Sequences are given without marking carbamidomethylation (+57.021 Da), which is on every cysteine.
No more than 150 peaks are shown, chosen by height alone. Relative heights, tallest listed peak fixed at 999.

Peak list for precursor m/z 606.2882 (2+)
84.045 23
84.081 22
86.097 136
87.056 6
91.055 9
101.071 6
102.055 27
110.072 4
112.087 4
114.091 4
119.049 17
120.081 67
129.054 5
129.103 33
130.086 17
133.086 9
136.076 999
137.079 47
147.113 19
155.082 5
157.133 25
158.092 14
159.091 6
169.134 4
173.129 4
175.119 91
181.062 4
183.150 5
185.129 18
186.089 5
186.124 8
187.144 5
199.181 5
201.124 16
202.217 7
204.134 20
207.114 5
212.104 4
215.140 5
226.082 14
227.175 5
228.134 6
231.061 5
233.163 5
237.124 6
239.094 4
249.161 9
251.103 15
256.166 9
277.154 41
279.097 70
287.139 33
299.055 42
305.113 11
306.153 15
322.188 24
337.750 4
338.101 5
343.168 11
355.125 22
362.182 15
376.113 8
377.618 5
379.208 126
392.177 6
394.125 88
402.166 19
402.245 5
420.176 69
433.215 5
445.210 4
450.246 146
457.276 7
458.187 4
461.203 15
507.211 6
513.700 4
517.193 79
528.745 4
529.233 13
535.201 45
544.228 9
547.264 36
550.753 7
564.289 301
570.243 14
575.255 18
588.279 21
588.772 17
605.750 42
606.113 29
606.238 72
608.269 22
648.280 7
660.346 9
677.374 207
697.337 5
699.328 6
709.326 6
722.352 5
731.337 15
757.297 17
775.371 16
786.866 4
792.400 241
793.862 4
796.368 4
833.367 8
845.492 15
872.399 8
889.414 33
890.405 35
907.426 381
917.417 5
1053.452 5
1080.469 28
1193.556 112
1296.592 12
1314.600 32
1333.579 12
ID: [+27.9949]-LYDDLNAGFR 70%
Matched peaks: y1 (175.119), y2 (322.188), y3 (379.208), y4 (450.246), y5 (564.289), y6 (677.374), y7 (792.400), y8 (907.426), b3 (420.176), b4 (535.201), b7 (833.367), y1-NH3 (158.092), y3-NH3 (362.182), y4-NH3 (433.215), y5-NH3 (547.264), y6-NH3 (660.346), y7-NH3 (775.371), y8-H2O (889.414), y8-H2O^2 (445.210), b2-H2O (287.139), b3-H2O (402.166), b4-H2O (517.193), a1 (114.091), a2 (277.154), a3 (392.177), a4 (507.211), int(NA) (186.089), int(LN) (228.134), int(DD) (231.061), int(YD-CO) (251.103), int(YD) (279.097), int(YDD) (394.125), int(DDLN) (458.187), imm(L/I) (86.097), imm(N) (87.056), imm(R-NH3) (112.087), imm(F) (120.081), imm(Y) (136.076), imm(Y) iso1 (137.079)

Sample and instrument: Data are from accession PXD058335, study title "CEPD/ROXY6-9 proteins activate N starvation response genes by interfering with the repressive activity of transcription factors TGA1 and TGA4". Species of origin: Arabidopsis thaliana. Proteins were subjected to digestion with trypsin. Note that the instrument was Q Exactive HF. Where isotope peaks gave a fragment's charge, it was converted to its singly charged m/z.